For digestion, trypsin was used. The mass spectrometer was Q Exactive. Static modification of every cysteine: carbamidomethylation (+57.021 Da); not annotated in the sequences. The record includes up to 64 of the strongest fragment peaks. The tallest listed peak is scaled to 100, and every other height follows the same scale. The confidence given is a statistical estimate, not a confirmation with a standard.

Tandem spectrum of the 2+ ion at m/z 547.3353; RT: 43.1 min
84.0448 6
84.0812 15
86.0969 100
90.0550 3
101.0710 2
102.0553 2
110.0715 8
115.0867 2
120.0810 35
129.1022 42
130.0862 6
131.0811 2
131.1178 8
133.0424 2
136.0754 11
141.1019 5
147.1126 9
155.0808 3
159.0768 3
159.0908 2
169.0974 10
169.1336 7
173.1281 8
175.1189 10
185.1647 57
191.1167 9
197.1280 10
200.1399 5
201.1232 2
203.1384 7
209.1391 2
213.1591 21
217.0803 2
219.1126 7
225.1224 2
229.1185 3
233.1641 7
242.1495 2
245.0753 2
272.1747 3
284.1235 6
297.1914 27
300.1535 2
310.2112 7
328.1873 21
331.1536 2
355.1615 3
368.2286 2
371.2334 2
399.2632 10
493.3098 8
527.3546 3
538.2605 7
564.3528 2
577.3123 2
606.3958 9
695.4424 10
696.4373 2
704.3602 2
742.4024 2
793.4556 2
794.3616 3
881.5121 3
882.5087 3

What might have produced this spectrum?
VLDAPAKPVLA
Conf.: 99%

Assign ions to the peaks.
K-NH3 immonium at 84.0812, L/I immonium at 86.0969, y1 at 90.0550, int(AP-CO) at 141.1019, int(AP) at 169.0974, int(PV-CO) at 169.1336, a2 at 185.1647, int(PV) at 197.1280, int(AK) at 200.1399, int(LD-CO) at 201.1232, y2 at 203.1384, b2 at 213.1591, int(LD) at 229.1185, int(DAP) at 284.1235, int(PAK) at 297.1914, int(LDA) at 300.1535, int(PVL) at 310.2112, b3 at 328.1873, int(DAPA) at 355.1615, int(APAK) at 368.2286, y4 at 399.2632, int(PAKPV) at 493.3098, y5 at 527.3546, int(PAKPVL) at 606.3958, y7 at 695.4424, y9 at 881.5121, y9 isotope at 882.5087

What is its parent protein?
Phosphoglycerate kinase (PANT1444_LOCUS7628, A0A7S0HER1), residues 213 to 223.